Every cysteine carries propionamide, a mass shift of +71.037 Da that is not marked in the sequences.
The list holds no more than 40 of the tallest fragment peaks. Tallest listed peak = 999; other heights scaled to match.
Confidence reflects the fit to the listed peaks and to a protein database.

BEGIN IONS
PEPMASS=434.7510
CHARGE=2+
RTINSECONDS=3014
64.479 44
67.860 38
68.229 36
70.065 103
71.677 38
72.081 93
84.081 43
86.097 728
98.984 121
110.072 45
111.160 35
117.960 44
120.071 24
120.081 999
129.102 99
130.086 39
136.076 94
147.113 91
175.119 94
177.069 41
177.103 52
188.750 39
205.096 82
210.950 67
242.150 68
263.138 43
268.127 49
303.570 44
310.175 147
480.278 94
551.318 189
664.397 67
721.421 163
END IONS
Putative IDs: {"FGIAGLYK": "99%"}
Mods: none
Calculated mass: 867.4854 Da
Precursor error: +2.3 ppm
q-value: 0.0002
Protein match: Peroxisomal membrane protein PMP34 (SLC25A17, Q2KJJ1)
Position in protein: 261-268
Organism: Bos taurus
Observed mass: 867.487 Da
Order not fixed by the main ion series: G5-L6
Peak identities: 84.08: imm(K-NH3); 86.10: imm(L/I); 120.08: imm(F); 129.10: y(1)-H2O; 130.09: y(1)-NH3; 136.08: imm(Y); 147.11: y(1); 177.10: a(2); 205.10: b(2); 242.15: int. GIA; 310.18: y(2); 480.28: y(4); 551.32: y(5); 664.40: y(6); 721.42: y(7)

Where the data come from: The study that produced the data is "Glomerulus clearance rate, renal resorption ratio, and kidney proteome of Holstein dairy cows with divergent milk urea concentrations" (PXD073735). The sample was taken from Bos taurus. The sample: strain: German Holstein; material: kidney cortex and medulla; medium: total mixed ration, 15% crude protein. Digestion protease: trypsin. Instrument for these spectra: Q Exactive HF.